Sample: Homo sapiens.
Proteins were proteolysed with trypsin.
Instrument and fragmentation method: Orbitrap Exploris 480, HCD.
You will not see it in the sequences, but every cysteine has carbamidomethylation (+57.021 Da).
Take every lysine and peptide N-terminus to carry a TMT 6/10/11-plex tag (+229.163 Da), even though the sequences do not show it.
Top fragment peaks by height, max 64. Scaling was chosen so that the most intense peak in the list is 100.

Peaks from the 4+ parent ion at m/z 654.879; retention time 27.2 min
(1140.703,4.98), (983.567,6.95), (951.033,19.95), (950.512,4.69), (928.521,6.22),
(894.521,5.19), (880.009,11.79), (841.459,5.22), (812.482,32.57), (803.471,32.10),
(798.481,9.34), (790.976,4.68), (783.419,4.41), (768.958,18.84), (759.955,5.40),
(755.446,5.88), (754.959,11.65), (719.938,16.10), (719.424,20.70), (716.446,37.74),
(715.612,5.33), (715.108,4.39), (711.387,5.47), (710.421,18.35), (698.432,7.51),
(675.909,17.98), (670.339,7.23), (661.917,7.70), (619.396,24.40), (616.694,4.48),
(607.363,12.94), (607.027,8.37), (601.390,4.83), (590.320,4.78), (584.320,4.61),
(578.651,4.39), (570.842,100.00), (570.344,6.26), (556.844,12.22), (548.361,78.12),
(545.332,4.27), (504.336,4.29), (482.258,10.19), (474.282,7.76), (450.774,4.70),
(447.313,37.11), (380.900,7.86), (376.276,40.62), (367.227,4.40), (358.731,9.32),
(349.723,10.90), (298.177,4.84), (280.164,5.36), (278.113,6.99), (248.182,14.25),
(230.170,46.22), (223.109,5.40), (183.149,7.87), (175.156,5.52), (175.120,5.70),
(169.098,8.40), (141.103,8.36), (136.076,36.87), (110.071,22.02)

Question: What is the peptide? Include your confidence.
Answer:
1. HDTSLKPISVSYNPATAK (high)

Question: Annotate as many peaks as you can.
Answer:
110.071	Imm-H
136.076	Imm-Y
141.103	internal PA-CO
169.098	internal PA
230.170	tag ion
278.113	internal YN
280.164	internal PIS-H2O
298.177	internal PIS
349.723	y5-H2O^2+
358.731	y5^2+
367.227	b1
376.276	y1
380.900	b6^3+
447.313	y2
482.258	b2
548.361	y3
570.842	b6^2+
590.320	y9^2+
601.390	y4-H2O
619.396	y4
670.339	b4
675.909	b8^2+
698.432	y5-H2O
710.421	b9-H2O^2+
716.446	y5
719.424	b9^2+
759.955	b10-H2O^2+
768.958	b10^2+
783.419	b5
803.471	b11-H2O^2+
812.482	b11^2+
951.033	b13^2+

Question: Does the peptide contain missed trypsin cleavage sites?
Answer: Zero missed sites.

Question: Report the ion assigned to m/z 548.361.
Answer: The annotation at m/z 548.361 is y3, which stands for the last 3 residues (TAK), charge 1+.